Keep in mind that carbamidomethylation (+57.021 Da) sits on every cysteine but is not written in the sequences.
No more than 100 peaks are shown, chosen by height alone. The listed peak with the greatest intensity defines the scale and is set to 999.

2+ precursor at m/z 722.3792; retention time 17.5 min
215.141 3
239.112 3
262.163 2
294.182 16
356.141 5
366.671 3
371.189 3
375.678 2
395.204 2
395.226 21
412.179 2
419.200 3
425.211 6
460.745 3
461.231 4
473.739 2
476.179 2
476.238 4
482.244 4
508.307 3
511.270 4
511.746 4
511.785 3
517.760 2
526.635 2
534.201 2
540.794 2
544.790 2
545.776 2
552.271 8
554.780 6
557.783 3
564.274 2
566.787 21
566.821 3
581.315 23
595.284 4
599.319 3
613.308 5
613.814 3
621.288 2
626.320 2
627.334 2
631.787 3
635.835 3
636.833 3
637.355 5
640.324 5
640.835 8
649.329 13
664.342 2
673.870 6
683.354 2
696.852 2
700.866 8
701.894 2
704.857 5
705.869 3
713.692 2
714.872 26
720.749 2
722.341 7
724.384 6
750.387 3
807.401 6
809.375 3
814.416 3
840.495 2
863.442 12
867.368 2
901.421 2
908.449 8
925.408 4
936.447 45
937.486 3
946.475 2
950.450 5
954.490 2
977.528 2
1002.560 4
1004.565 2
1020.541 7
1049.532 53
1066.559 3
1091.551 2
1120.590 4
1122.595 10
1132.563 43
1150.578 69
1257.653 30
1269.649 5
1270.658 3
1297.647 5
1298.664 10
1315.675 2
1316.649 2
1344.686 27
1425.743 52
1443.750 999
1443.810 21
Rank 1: VSHTRPEEITFK
Conf.: 0.99
Modified residues: none
Precursor error: -5.5 ppm
Explained intensity: 81%
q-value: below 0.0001
Interpreted peaks:
  1443.750 parent
  1150.578 b10
  1049.532 b9
  936.447 b8
  1132.563 b10-H2O
  1257.653 y10
  1344.686 y11
  581.315 b5
  395.226 y3
  566.787 b10-H2O^2
  294.182 y2
  649.329 b11^2
  863.442 y7
  908.449 a8
  425.211 b4
  807.401 b7
  640.324 b11-H2O^2
  637.355 y5
  1269.649 a11
  356.141 int PEE
  1297.647 b11
  1120.590 y9
  482.244 int SHTR
  1270.658 a11 iso1
  508.307 y4
  664.342 y11-NH3^2
  395.204 b7-H2O^2

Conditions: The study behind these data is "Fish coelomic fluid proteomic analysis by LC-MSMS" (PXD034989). The digesting enzyme was trypsin. Mass spectrometer used: timsTOF Pro.